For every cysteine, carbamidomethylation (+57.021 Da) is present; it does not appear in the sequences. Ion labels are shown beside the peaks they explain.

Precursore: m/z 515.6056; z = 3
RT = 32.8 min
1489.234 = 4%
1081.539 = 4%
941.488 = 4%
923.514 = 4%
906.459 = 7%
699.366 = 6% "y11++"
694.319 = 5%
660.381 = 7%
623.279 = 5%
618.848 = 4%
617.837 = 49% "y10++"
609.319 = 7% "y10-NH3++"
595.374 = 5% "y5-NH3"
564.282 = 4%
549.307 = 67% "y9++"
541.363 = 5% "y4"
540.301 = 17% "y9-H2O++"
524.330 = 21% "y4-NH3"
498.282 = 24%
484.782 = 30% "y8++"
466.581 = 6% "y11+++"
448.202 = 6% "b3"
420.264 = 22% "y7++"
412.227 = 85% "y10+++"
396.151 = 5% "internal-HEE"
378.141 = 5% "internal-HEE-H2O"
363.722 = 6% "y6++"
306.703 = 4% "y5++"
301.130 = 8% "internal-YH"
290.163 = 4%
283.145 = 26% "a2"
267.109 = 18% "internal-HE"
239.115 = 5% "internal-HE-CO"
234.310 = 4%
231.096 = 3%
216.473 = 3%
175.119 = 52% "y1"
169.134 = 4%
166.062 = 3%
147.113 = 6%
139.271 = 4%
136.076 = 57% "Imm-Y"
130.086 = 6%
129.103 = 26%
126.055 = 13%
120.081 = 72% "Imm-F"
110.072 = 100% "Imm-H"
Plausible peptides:
1. FYHEELNAPIRR | confident, 99%
Calculated monoisotopic mass: 1543.7896 Da
Mass error: +3.5 ppm
Explained intensity: 82%
Bond coverage: 9 of 11
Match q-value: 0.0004
Source protein: Splicing factor C9orf78 (C9orf78, Q9NZ63)
Protein positions: 227-238
Protein's organism: Homo sapiens
Precursor neutral mass: 1543.795 Da
Residues the ladder does not order: P9-R11

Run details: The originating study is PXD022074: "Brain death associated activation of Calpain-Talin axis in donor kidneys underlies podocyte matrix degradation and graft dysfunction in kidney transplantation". Organism(s): Homo sapiens. Recorded for this sample: run type: fraction series; material: kidney cortex biopsy, pooled; fraction: gel slice 16. Proteins were cut into peptides with trypsin. The instrument in this experiment was Q Exactive HF.